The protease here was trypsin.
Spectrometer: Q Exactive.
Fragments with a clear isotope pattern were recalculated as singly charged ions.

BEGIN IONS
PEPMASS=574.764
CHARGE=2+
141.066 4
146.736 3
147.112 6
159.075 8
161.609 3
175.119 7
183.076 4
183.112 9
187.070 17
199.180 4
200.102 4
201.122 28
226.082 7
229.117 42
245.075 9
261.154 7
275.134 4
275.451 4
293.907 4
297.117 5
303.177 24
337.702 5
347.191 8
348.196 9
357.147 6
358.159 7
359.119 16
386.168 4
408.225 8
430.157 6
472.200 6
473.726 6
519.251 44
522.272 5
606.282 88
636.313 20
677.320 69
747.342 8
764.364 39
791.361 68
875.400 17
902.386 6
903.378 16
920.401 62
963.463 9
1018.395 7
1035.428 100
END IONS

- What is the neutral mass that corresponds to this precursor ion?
  1147.513 Da. Working: subtract the proton mass 1.00728 from the m/z, then multiply by 2.

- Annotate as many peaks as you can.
  175.119 y1+ +R, 303.177 y2+ +Q, 519.251 y4+ +SE, 606.282 y5+ +S, 677.320 y6+ +A, 791.361 y7+ +N, 920.401 y8+ +E, 1035.428 y9+ +D, 229.117 b2+ +ID, 358.159 b3+ +E, 472.200 b4+ +N, 902.386 y8-H2O+, 903.378 y8-NH3+, 1018.395 y9-NH3+, 201.122 a2+, 141.066 int(AS-H2O), 159.075 int(AS), 245.075 int(DE), 359.119 int(DEN), 430.157 int(DENA)

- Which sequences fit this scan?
  1. IDENASSEQR | 0.99

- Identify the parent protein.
  E1A-binding protein p400 (EP400, Q96L91), residues 1944 to 1953.

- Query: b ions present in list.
  b2, b3 and b4.

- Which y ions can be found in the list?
  y1, y2, y4, y5, y6, y7, y8 and y9.